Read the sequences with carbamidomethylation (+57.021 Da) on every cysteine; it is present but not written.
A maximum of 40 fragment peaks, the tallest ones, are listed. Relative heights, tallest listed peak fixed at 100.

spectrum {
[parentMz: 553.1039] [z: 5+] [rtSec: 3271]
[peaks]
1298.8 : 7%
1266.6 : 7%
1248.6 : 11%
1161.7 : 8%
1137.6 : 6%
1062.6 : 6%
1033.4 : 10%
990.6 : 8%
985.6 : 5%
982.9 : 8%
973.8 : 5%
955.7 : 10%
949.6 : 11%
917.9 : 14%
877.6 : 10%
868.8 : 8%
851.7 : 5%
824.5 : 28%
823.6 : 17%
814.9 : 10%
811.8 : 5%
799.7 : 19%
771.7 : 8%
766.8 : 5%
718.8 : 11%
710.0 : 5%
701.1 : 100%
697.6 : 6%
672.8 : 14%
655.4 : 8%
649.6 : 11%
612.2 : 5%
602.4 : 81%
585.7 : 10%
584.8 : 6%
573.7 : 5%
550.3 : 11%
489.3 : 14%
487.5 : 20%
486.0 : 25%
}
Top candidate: SRDIEVVEGMPLHTELSGNLVPIKK 90%
Modifications: none
Chemical formula: C121H205N33O38S
Monoisotopic mass: 2760.4844 Da
Mass error: -0.5 ppm
Bond coverage: 11 of 24
Protein match: Ankyrin-1 isoform X1 (ANK1, A0A6J0SM25)
Precursor neutral mass: 2760.483 Da
Residues the ladder does not order: S1-V7, P11-L12, T14-L16, V21-K25
Annotated peaks:
799.7 b7
823.6 y15++
917.9 y17++
718.8 y13++
814.9 y15-H2O++
1033.4 b19++
955.7 y9
868.8 y8
1298.8 y12
697.6 y6
584.8 y5
985.6 b9
851.7 y8-NH3
811.8 y7

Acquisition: The sample derives from Pogona vitticeps. Protein cleavage by trypsin. The data come from Orbitrap Fusion Lumos. Fragment m/z values are accurate only to about 0.5.